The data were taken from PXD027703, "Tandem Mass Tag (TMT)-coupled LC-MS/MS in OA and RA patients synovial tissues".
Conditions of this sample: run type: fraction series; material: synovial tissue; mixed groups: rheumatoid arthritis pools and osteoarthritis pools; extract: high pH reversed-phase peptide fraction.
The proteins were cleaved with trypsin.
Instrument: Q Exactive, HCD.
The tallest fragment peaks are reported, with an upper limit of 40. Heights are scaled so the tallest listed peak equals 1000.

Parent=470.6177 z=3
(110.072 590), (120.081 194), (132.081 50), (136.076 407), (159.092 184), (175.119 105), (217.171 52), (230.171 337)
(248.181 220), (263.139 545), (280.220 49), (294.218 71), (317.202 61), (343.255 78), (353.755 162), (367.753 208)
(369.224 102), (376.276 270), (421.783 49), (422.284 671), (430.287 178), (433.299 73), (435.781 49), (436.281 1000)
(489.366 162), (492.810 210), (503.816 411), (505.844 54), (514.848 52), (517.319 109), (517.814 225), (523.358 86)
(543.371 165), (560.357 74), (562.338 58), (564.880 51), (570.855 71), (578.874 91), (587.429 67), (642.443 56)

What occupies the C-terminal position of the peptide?
Phenylalanine, F.

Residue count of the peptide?
7 residues in total.

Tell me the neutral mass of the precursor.
Using (m/z − 1.00728) × 3, the mass is 1408.831 Da.

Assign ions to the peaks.
263.139  y2
587.429  b1
294.218  b1++
367.753  b2++
436.281  b3++
517.814  b4++
110.072  imm H
120.081  imm F
136.076  imm Y
230.171  tag ion

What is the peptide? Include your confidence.
[TMT6plex]-K[TMT6plex]FHYLPF
Confidence: highly likely, 90%

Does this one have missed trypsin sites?
1; cleavage was missed after K1.

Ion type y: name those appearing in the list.
y2.

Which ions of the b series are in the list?
b1, b2, b3 and b4.

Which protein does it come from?
HLA class II histocompatibility antigen, DR alpha chain (HLA-DRA, P01903), residues 172 to 178; the same sequence is also encoded elsewhere (other genes: 1).